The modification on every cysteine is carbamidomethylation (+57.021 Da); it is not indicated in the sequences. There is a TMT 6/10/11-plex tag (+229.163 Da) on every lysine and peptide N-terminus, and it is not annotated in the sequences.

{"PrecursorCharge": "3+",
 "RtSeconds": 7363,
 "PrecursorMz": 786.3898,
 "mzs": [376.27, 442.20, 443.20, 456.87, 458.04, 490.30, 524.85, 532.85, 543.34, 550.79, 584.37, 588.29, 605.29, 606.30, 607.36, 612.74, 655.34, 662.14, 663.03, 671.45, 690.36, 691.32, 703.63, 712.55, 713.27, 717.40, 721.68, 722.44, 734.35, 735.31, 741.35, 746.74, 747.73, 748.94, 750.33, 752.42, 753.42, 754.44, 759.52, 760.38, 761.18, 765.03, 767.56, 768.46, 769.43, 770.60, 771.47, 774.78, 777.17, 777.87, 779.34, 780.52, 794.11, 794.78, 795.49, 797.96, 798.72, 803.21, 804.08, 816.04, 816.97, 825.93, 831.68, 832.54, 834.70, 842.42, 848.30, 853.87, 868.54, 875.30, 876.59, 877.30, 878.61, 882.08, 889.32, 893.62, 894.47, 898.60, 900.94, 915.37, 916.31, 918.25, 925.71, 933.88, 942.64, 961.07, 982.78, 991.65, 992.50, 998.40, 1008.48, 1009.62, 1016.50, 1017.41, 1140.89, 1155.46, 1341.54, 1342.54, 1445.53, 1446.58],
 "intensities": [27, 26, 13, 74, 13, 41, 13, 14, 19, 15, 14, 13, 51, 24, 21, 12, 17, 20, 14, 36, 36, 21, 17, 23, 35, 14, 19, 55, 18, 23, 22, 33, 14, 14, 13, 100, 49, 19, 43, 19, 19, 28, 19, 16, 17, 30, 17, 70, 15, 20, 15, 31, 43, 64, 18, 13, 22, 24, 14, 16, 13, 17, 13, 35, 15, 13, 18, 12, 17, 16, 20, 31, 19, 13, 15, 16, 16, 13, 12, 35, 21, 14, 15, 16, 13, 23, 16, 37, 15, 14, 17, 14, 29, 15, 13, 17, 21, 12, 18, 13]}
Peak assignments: [(376.27, "y1 +K"), (490.30, "y2 +N"), (605.29, "y3 +D"), (752.42, "y4 +F"), (915.37, "y5 +Y"), (1016.50, "y6 +T"), (442.20, "b2 +VI"), (543.34, "b3 +T"), (690.36, "b4 +F"), (1008.48, "b7 +TGC"), (1155.46, "b8 +M[Oxidation]"), (1341.54, "b10 +GE"), (671.45, "b10^2"), (877.30, "b13^2 +TYF"), (991.65, "b15^2 +DN"), (588.29, "y3-NH3"), (734.35, "y4-H2O"), (735.31, "y4-NH3"), (780.52, "p-H2O^3"), (606.30, "y3 13C"), (691.32, "b4 13C"), (753.42, "y4 13C"), (916.31, "y5 13C"), (1017.41, "y6 13C"), (1342.54, "b10 13C")]
First choice: VITFTGCM[Oxidation]GETYFDNK
Est. probability: 99%
Close rivals: -
Modified residues: oxidation on M8 | Monoisotopic mass: 2356.1485 Da | Intensity explained: 33% | Protein match: Laminin subunit alpha-2 (LAMA2, P24043) | Species: Homo sapiens | Neutral mass: 2356.148 Da

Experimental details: Species: Homo sapiens. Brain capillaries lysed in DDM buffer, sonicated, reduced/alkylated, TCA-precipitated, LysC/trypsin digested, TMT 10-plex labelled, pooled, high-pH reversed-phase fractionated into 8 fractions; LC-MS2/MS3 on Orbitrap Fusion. The enzyme used for digestion was trypsin. Note that the data were acquired on Orbitrap Fusion with CID fragmentation. Fragment m/z values are accurate only to about 0.5.